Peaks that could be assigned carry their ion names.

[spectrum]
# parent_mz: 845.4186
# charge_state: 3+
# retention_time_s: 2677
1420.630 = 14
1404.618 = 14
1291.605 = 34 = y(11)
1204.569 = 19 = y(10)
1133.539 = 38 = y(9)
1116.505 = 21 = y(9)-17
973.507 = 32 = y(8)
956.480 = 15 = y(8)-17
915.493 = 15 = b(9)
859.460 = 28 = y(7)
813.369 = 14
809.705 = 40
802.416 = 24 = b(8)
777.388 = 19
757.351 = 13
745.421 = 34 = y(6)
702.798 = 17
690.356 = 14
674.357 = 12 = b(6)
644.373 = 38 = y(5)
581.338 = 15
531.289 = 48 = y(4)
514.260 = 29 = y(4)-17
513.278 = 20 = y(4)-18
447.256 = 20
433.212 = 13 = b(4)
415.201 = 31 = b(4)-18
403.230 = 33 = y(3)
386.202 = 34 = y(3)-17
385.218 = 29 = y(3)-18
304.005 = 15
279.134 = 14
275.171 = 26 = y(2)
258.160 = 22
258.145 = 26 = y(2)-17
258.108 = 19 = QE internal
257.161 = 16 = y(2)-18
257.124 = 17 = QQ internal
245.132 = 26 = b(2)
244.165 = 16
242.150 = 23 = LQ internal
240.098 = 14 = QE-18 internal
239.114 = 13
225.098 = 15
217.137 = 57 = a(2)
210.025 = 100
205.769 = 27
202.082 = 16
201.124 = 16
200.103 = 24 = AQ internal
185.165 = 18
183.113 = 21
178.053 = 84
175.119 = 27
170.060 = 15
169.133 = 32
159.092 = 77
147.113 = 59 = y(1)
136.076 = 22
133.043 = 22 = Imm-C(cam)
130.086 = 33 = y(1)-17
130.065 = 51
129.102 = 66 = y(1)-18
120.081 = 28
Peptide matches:
#1 IMSTLQGALAQESAC[+57.0215]NNTLQQQK [99%]
Elemental formula: C103H176N32O38S2
Error: +3.0 ppm
Intensity explained: 55%
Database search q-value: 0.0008
Measured neutral mass: 2533.234 Da

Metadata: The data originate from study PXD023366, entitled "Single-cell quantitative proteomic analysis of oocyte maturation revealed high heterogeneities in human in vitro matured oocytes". Source species: Homo sapiens. The protein sample was treated with trypsin for digestion. Acquisition: HCD on Q Exactive HF.